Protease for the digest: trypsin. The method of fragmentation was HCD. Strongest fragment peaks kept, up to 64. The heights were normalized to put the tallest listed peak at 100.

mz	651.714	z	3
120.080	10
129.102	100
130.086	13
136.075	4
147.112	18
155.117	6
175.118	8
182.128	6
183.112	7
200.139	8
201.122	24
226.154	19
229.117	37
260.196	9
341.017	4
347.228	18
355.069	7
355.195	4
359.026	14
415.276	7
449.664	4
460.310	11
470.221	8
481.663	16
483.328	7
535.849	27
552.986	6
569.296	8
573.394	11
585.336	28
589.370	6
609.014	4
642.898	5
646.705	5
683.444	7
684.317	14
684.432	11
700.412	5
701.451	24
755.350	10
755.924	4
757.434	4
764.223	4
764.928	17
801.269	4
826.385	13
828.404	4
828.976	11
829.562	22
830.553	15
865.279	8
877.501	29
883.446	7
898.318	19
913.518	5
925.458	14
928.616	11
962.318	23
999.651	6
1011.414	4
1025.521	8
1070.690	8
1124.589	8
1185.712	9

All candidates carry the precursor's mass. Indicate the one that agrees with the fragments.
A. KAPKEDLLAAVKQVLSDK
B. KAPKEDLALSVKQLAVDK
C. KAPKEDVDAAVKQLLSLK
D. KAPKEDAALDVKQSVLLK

C (KAPKEDVDAAVKQLLSLK). b and y ions matched to peaks: 7 for A, 7 for B, 21 for C and 8 for D.

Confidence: 99%
Marked peaks:
y1-H2O: 129.102
y16 2+: 877.501
y16 3+: 585.336
y10 2+: 535.849
y6: 701.451
internal-LS: 201.122
internal-PK: 226.154
y1: 147.112
y3: 347.228
y14 2+: 764.928
internal-PKEDVD: 684.317
y1-NH3: 130.086
y4: 460.310
y6-NH3: 684.432
y5: 573.394
y15 2+: 828.976
y8: 928.616
y2: 260.196
y11: 1185.712
b10: 1025.521
y10: 1070.690
b2: 200.139
b11: 1124.589
internal-PKED: 470.221
y7 2+: 415.276
b2-NH3: 183.112
b8: 883.446
y6-H2O: 683.444
internal-KQLL: 483.328
y15 3+: 552.986
y9: 999.651
b2-H2O: 182.128
y12 2+: 642.898
y13 2+: 700.412
y14-H2O 2+: 755.924
y17 3+: 609.014
internal-PKE: 355.195